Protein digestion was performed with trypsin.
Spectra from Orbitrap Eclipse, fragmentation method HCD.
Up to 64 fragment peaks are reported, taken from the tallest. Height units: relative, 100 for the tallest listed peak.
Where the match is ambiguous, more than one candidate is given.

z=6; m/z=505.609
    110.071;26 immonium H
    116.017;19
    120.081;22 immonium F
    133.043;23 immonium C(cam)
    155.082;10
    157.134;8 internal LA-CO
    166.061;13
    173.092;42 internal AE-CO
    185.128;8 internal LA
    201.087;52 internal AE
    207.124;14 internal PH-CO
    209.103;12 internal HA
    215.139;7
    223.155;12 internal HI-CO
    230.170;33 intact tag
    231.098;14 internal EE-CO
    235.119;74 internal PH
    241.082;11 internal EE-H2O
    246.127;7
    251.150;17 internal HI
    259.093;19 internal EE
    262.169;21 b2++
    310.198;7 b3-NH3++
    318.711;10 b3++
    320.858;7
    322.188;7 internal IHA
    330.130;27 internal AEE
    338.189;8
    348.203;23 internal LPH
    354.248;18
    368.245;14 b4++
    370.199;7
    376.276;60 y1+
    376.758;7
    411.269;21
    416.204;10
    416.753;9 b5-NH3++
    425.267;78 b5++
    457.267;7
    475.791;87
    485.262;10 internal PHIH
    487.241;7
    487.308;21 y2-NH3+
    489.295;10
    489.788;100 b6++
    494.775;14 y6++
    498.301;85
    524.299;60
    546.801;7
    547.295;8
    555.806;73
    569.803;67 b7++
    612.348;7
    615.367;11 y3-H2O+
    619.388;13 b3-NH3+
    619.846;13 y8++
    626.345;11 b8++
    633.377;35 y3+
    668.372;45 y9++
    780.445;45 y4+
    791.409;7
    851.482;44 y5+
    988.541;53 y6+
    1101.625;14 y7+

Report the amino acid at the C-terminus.
Residue: lysine (K).

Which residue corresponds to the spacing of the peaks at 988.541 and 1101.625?
Here the gap is 113.084, a match for leucine or isoleucine (L/I) with its residue mass of 113.084.

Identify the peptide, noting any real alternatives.
[+229.1629]-HRLVNEC[+57.0215]LAEELPHIHAFEQK[+229.1629]
Probability correct: 99%